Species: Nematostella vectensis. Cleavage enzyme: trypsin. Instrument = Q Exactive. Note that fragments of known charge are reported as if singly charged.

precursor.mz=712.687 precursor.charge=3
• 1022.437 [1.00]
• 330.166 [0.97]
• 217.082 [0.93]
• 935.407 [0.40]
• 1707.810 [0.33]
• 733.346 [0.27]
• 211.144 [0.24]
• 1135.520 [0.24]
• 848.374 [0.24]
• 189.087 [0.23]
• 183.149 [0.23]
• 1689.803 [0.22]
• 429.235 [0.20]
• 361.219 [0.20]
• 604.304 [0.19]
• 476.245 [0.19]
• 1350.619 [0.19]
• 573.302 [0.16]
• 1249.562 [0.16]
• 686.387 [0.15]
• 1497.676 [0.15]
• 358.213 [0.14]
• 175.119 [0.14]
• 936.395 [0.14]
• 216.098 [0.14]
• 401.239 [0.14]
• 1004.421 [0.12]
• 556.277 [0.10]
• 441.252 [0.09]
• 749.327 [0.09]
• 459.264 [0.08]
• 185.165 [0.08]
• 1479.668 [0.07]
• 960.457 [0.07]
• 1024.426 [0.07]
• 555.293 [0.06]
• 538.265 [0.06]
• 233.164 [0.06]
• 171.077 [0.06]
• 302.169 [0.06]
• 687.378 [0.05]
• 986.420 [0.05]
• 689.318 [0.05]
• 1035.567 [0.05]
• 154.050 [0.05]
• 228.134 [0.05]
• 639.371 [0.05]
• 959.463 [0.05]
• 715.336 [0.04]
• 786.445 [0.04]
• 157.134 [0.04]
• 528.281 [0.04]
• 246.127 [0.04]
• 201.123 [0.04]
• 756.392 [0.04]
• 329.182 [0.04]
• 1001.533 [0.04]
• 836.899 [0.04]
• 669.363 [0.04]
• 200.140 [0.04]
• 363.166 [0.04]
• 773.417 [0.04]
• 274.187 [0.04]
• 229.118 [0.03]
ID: SELVPLFTNLSSDEQDSVR - firm
PTMs: none
Elemental formula: C91H146N24O35
Theoretical neutral mass: 2135.0382 Da
Share of listed intensity explained: 84%
From protein: Phosphatase PP2A regulatory subunit A/Splicing factor 3B subunit 1-like HEAT repeat domain-containing protein (NEMVEDRAFT_v1g237453, A7SRI7)
Taxon: Nematostella vectensis
Peak identities: 175.119 y1; 183.149 int(PL-CO); 189.087 a2; 200.140 int(NL-CO); 201.123 int(LS); 211.144 int(PL); 216.098 int(TN); 217.082 b2; 228.134 int(NL); 274.187 y2; 302.169 a3; 329.182 int(TNL); 330.166 b3; 358.213 int(PLF); 361.219 y3; 363.166 int(FTN); 401.239 a4; 429.235 b4; 476.245 y4; 573.302 int(PLFTN); 604.304 y5; 639.371 b6; 686.387 int(PLFTNL); 715.336 y6-H2O; 733.346 y6; 786.445 b7; 848.374 y7; 935.407 y8; 1001.533 b9; 1004.421 y9-H2O; 1022.437 y9; 1135.520 y10; 1249.562 y11; 1350.619 y12; 1479.668 y13-H2O; 1497.676 y13; 1689.803 y15-H2O; 1707.810 y15